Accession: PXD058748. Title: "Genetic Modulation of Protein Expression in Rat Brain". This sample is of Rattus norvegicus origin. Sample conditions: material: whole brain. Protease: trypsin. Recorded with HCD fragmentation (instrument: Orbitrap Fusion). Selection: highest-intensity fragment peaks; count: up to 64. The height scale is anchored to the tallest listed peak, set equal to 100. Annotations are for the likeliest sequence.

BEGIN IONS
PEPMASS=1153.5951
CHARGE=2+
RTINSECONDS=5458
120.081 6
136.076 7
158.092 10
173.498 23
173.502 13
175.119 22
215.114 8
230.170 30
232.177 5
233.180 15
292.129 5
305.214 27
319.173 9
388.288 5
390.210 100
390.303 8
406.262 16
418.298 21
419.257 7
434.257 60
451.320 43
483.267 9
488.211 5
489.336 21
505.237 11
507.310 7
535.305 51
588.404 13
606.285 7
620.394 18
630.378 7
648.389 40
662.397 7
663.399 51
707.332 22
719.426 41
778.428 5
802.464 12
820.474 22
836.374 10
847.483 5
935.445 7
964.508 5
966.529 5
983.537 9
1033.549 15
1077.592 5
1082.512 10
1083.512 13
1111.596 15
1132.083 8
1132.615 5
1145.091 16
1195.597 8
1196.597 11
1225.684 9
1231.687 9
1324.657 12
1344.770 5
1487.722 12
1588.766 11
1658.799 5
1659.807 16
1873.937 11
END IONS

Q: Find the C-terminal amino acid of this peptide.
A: R, arginine.

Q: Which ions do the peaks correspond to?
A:
175.119 y1 +R
319.173 y3 +SG
390.210 y4 +A
505.237 y5 +D
606.285 y6 +T
707.332 y7 +T
836.374 y8 +E
935.445 y9 +V
1082.512 y10 +F
1195.597 y11 +L
1658.799 y15
434.257 b1 +[TMTpro]-E
535.305 b2 +T
648.389 b3 +I
719.426 b4 +A
820.474 b5 +T
983.537 b6 +Y
1111.596 b7 +Q
158.092 y1-NH3
215.114 y2-NH3
488.211 y5-NH3
630.378 b3-H2O
802.464 b5-H2O
406.262 a1
507.310 a2
620.394 a3
1145.091 prec-NH3++
292.129 int(YQ)
120.081 Imm-F
136.076 Imm-Y
305.214 cleaved tag
1083.512 y10 isotope
1196.597 y11 isotope

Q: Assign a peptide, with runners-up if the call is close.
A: {"[TMTpro]-ETIATYQLFVETTDASGR": "99%"}

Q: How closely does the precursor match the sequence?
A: Calc. m/z 1153.5954, error -0.3 ppm.

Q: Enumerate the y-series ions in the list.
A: y1, y3, y4, y5, y6, y7, y8, y9, y10, y11 and y15.

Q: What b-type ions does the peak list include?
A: b1, b2, b3, b4, b5, b6 and b7.

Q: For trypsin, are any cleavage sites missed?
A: Zero missed sites.